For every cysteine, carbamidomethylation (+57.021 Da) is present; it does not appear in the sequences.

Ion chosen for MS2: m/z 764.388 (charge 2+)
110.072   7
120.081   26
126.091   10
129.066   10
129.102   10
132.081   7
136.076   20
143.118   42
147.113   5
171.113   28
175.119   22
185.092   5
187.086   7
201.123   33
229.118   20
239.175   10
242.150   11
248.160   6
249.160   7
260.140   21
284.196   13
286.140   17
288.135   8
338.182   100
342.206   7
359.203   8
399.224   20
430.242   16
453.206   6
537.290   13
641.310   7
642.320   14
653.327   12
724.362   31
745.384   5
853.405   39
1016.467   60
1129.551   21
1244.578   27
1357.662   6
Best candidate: GLLDLYEASLDYR
Probability: 0.99
Next best: n/a
Theoretical neutral mass: 1526.7617 Da
Backbone bonds with an ion: 10 of 12
Order taken from the database: G1-L2, S9-L10
Fragment annotation:
338.182,y(2)
1016.467,y(8)
143.118,a(2)
853.405,y(7)
201.123,int(SL)
724.362,y(6)
171.113,b(2)
1244.578,y(10)
175.119,y(1)
1129.551,y(9)
136.076,immonium Y
399.224,b(4)
229.118,int(LD)
284.196,b(3)
653.327,y(5)
1357.662,y(11)
453.206,y(3)

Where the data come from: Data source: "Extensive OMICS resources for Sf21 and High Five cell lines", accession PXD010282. Organisms in this study: Spodoptera frugiperda and Trichoplusia ni. The protease here was trypsin. Multiply charged fragments may be listed at their singly charged m/z, since the data were charge-deconvoluted.